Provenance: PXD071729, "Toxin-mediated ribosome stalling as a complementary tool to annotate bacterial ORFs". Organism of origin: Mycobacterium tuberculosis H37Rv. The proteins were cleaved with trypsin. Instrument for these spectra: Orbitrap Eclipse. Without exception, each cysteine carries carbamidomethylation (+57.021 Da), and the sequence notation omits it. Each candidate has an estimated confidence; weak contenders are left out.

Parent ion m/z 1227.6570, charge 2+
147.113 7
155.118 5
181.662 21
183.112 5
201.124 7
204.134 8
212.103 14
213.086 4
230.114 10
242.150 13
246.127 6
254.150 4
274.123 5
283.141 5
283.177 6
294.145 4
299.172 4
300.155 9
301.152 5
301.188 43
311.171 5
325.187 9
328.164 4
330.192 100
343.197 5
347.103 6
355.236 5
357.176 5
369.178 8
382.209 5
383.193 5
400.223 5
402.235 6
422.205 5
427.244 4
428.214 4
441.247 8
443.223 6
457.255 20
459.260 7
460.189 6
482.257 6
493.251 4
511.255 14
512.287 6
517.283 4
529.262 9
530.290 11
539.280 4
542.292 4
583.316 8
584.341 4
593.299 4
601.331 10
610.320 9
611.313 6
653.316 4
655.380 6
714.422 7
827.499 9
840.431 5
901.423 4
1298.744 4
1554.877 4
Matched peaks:
* 147.113 = y1 +K
* 204.134 = y2 +G
* 301.188 = y3 +P
* 402.235 = y4 +T
* 459.260 = y5 +G
* 530.290 = y6 +A
* 601.331 = y7 +A
* 714.422 = y8 +L
* 827.499 = y9 +L
* 300.155 = b3 +ADI
* 428.214 = b4 +Q
* 529.262 = b5 +T
* 283.177 = y3-H2O
* 441.247 = y5-H2O
* 512.287 = y6-H2O
* 583.316 = y7-H2O
* 511.255 = b5-H2O
* 610.320 = b6-H2O
* 400.223 = a4
* 212.103 = internal AAS-H2O
* 230.114 = internal AAS
* 242.150 = internal AAV
* 299.172 = internal LGQ
* 301.152 = internal AASA
* 325.187 = internal IQT-H2O
* 328.164 = internal GQAA
* 343.197 = internal IQT
* 355.236 = internal AAVL
* 357.176 = internal DIQ
Assignment: ADIQTVCLGQAASAAAVLLAAGTPGK (90%)
Mass error: +1.9 ppm
Matched intensity: 46%
Backbone bonds with an ion: 12 of 25
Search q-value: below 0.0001
Protein: ATP-dependent Clp protease proteolytic subunit 2 (clpP2, P9WPC3)
Residues: 98-123
Protein's organism: Mycobacterium tuberculosis
Order not shown by the fragments: A1-I3, V6-V17